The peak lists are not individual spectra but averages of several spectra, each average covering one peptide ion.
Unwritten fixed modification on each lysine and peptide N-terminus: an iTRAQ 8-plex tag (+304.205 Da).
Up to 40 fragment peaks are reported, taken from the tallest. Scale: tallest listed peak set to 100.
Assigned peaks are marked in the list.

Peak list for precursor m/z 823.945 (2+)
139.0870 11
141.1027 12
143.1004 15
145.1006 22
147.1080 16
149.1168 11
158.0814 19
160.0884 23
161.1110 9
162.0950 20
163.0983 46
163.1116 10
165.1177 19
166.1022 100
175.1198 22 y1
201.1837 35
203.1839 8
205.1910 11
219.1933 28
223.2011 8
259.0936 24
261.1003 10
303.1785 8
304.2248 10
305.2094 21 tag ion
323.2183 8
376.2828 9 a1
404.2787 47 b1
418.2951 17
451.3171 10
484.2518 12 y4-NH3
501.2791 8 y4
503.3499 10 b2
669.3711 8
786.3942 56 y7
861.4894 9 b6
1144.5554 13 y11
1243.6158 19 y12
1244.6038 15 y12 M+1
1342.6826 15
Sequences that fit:
#1 VVAATDGPMPQTR: good
PTMs: only the fixed ones
Elemental formula: C63[13C]7H119N20[15N]O22S
Theoretical neutral mass: 1645.8764 Da

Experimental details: The sample originates from Escherichia coli. Fragmentation type: HCD.